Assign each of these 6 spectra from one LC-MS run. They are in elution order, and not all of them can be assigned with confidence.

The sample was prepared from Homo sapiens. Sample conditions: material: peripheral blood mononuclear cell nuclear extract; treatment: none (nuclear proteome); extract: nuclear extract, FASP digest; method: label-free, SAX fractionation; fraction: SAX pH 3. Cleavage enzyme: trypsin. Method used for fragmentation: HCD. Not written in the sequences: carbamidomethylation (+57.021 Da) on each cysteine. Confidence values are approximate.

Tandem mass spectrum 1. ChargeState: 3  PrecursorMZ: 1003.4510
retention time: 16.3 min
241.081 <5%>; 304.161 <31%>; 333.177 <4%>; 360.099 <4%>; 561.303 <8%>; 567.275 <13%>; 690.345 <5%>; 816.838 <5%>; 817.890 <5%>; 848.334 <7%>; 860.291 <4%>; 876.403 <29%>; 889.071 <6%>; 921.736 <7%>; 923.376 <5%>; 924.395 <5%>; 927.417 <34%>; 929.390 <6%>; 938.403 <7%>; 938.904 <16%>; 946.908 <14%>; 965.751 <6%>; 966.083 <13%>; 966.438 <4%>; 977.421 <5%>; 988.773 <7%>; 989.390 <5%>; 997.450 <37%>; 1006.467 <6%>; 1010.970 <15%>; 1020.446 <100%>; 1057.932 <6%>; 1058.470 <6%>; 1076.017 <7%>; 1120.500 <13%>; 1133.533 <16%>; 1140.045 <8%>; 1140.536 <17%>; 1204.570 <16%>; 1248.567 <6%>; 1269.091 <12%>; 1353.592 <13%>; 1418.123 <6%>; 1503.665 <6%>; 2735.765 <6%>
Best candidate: LDDEEEEKKEEEEKDKEGEEKEER
Confidence: 0.90
Runners-up: none
Error: +1.5 ppm; Species: Homo sapiens; Stretches of unproven order: E4-K8, K16-E17, G18-E19, K21-E22, E23-R24
Fragment ions: y2 304.16, y4 561.30, y9++ 567.28, y5 690.35, b13++ 816.84, y13++ 817.89, y7 876.40, y21+++ 889.07, y22+++ 927.42, b15-H2O++ 929.39, b15++ 938.40, y15++ 946.91, y23+++ 965.75, y23+++ isotope 966.08, prec-H2O+++ 997.45, y16++ 1010.97, b17-NH3++ 1058.47, y9 1133.53, y10 1248.57

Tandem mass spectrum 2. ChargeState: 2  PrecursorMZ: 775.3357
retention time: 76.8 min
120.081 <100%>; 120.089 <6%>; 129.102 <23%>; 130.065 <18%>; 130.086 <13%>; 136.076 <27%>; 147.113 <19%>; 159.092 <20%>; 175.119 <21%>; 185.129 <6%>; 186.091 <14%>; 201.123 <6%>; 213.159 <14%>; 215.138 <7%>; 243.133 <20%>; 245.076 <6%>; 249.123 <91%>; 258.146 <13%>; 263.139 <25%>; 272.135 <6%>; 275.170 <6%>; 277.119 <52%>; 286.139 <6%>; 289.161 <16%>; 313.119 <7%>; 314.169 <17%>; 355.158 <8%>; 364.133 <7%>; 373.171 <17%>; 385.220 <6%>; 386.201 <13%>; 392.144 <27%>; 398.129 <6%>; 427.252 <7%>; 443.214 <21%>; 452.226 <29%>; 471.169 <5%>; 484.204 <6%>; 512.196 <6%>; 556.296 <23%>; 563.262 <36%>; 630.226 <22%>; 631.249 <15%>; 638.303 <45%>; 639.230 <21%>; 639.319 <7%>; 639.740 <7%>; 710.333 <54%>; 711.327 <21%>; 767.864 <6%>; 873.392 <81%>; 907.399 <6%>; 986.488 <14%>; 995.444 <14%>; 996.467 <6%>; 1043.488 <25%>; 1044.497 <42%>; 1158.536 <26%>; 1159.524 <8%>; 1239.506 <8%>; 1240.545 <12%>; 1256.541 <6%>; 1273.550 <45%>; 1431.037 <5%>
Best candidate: FEDN(+0.98)GIYFCQQK
Confidence: 0.99
Runners-up: none
Error: +0.9 ppm; Species: Homo sapiens; Stretches of unproven order: F1-E2, C9-Q10
Fragment ions: immonium F 120.08, y1-H2O 129.10, y1-NH3 130.09, immonium Y 136.08, y1 147.11, int. ED 245.08, a2 249.12, y2-NH3 258.15, y2 275.17, b2 277.12, int. N(+0.98)GI 286.14, y3-H2O 385.22, y3-NH3 386.20, b3 392.14, int. YFC 471.17, y4 563.26, y5 710.33, y6 873.39, y7 986.49, y8 1043.49, y9 1158.54, y10-NH3 1256.54, y10 1273.55

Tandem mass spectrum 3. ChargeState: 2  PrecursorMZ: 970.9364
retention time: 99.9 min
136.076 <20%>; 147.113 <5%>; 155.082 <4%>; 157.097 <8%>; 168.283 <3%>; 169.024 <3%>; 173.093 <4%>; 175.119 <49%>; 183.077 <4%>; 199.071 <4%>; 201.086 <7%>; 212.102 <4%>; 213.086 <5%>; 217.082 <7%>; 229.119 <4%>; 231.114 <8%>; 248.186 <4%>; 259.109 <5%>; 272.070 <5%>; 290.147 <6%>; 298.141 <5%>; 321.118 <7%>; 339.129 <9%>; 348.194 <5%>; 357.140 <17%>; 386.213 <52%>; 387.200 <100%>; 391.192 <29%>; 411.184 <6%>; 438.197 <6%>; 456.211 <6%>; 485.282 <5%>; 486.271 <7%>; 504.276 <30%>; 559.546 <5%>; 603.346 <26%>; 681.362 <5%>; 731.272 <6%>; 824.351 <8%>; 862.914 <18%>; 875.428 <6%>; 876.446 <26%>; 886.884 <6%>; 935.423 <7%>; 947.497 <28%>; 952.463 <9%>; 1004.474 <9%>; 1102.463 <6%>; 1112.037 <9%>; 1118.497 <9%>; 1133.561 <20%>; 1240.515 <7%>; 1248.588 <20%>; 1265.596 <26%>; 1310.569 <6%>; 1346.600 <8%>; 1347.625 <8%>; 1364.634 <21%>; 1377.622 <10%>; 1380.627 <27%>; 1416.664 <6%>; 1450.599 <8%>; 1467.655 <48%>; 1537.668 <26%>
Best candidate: EASSVSDFNQNFEVPN(+0.98)R
Confidence: 0.90
Runners-up: EASSVSDFNQ(+0.98)NFEVPNR, probability 0.10
These differ only in where the modification sits.
Error: +1.8 ppm; Species: Homo sapiens; Stretches of unproven order: E1-A2, S3-V5, F8-N9, Q10-E13
Fragment ions (best match): a2 173.09, y1 175.12, b2-H2O 183.08, b2 201.09, int. PN(+0.98) 213.09, int. EV 229.12, y2 290.15, b4-H2O 357.14, y3 387.20, b5-H2O 456.21, y4 486.27, y8 1004.47, y10-NH3 1248.59, y10 1265.60, y11 1380.63, y12 1467.66, b14-NH3 1537.67

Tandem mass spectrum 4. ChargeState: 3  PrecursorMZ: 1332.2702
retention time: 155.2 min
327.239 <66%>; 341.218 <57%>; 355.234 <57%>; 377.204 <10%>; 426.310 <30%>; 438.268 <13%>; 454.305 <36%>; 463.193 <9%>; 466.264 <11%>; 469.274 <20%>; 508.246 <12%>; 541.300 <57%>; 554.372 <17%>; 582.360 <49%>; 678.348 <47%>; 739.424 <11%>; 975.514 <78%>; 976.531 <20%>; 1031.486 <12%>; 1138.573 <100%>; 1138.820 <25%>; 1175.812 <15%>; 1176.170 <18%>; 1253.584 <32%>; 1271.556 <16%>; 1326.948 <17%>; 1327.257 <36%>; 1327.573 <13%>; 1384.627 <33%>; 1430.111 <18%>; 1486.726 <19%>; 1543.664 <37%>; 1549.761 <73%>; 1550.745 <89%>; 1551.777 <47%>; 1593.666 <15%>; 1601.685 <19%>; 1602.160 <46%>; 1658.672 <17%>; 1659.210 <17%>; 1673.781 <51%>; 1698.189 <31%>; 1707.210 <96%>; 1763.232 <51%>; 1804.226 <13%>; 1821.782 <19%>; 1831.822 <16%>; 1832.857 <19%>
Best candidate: LAGIVQPN(+0.98)DGQCHVGSDNHYSASTTMDYPSLGLMTEK
Confidence: 0.65
Runners-up: LAGIVQPNDGQCHVGSDN(+0.98)HYSASTTMDYPSLGLMTEK, probability 0.15; LAGIVQPNDGQ(+0.98)CHVGSDNHYSASTTMDYPSLGLMTEK, probability 0.05
These differ only in where the modification sits.
Species: Homo sapiens
Fragment ions (best match): a4 327.24, int. IVQ 341.22, b4 355.23, y3 377.20, int. IVQP 438.27, b5 454.31, y4 508.25, b6 582.36, y6 678.35, y9 975.51, y10 1138.57, y11 1253.58, y12 1384.63, y28++ 1543.66, b30-H2O++ 1593.67, y30++ 1658.67, b31++ 1659.21, y15 1673.78, y31-H2O++ 1698.19, y31++ 1707.21, y17 1831.82

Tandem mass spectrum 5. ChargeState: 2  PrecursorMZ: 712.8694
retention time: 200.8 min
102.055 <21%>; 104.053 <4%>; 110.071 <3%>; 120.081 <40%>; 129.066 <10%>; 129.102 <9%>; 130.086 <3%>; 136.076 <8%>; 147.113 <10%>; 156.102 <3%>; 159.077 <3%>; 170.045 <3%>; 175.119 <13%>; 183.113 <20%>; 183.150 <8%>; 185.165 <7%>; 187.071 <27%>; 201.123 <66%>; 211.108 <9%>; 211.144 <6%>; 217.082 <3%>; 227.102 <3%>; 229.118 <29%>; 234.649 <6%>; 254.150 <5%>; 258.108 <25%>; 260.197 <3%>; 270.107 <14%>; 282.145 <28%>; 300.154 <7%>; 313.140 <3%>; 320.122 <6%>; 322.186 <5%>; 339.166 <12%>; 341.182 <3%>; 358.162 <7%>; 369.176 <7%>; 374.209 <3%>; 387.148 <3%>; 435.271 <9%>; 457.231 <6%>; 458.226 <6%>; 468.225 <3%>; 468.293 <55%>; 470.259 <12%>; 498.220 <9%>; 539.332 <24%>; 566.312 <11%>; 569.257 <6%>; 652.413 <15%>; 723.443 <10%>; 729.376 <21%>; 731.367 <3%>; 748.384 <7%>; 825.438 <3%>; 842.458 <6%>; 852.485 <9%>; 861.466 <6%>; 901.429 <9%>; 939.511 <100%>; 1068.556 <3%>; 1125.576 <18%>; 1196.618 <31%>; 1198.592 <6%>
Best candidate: EVAGEPLYMLFR
Confidence: 0.99
Runners-up: none
Error: +5.1 ppm; Species: Homo sapiens; Stretches of unproven order: E1-V2
Fragment ions: a1 102.06, immonium M 104.05, immonium F 120.08, int. AG 129.07, immonium Y 136.08, int. GE-CO 159.08, y1 175.12, int. PL-CO 183.15, int. GE 187.07, a2 201.12, b2-H2O 211.11, int. PL 211.14, int. EP 227.10, b2 229.12, int. AGE 258.11, b3-H2O 282.15, b3 300.15, y2 322.19, b4-H2O 339.17, int. PLY 374.21, y3 435.27, y7++ 470.26, y4 566.31, y5 729.38, y6-NH3 825.44, y6 842.46, y7 939.51, y8 1068.56, y9 1125.58, y10 1196.62

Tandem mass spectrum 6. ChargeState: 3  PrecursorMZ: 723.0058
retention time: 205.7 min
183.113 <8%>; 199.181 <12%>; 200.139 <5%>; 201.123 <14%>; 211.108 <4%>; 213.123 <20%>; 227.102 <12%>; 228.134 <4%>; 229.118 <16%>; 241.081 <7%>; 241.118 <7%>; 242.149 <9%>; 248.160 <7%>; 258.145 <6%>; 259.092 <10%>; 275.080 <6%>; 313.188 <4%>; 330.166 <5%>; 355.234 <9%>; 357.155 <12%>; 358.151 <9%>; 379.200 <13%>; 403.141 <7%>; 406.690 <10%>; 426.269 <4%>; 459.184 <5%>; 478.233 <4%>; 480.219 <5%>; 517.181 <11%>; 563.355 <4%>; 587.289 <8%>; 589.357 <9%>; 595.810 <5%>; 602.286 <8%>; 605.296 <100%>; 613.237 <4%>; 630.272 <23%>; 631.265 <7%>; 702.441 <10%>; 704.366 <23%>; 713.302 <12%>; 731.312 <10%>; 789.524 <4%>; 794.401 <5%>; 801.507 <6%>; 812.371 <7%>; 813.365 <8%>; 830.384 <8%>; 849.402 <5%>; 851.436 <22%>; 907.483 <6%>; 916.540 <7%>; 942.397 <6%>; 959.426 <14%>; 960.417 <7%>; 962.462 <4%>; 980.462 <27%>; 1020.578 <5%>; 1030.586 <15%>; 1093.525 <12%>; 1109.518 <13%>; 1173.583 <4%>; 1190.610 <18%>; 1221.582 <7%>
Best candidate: NCQNITVEVEEFVPEMTK
Confidence: 0.99
Runners-up: none
Error: -0.8 ppm; Species: Homo sapiens; Stretches of unproven order: N1-C2, P14-E15, T17-K18
Fragment ions: int. TV-H2O 183.11, int. NI-CO 200.14, int. TV 201.12, int. VE-H2O 211.11, int. PE 227.10, int. NI 228.13, int. VE 229.12, int. EE-H2O 241.08, y2 248.16, int. EE 259.09, b2 275.08, int. TVE 330.17, y3 379.20, b3 403.14, b4 517.18, y5-H2O 587.29, y5 605.30, b5-NH3 613.24, b5 630.27, y6 704.37, b6-H2O 713.30, b6 731.31, b7-H2O 812.37, b7-NH3 813.37, b7 830.38, y7 851.44, b8-NH3 942.40, b8 959.43, y8-H2O 962.46, y8 980.46, y9 1109.52